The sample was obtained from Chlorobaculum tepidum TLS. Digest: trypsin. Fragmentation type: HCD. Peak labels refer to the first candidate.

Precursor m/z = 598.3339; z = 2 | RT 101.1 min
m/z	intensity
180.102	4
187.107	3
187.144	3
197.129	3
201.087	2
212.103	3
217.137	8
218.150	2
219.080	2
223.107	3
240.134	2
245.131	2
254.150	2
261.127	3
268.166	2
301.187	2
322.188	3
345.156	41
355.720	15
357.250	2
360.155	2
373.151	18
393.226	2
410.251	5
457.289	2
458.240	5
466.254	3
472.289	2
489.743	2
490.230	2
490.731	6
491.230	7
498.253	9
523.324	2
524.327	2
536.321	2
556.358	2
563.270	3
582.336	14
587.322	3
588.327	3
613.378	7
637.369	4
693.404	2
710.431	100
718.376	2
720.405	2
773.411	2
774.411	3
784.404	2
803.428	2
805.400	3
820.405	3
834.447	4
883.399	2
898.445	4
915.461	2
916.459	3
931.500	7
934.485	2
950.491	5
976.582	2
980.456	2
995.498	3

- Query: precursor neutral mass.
  Using (m/z − 1.00728) × 2, the mass is 1194.653 Da.

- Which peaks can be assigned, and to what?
  187.11 (y(2)-NH3), 254.15 (int. PGV), 268.17 (int. IPG), 301.19 (y(3)), 345.16 (a(4)), 355.72 (y(7)++), 373.15 (b(4)), 410.25 (int. PGVR), 457.29 (y(4)), 556.36 (y(5)), 613.38 (y(6)), 693.40 (y(7)-NH3), 710.43 (y(7))

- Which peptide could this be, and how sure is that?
  [Gln->pyro-Glu]-QGGFIPGVRPGK
Confidence in the match: secure
Also possible: none

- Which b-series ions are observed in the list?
  b4.

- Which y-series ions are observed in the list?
  y3, y4, y5, y6 and y7.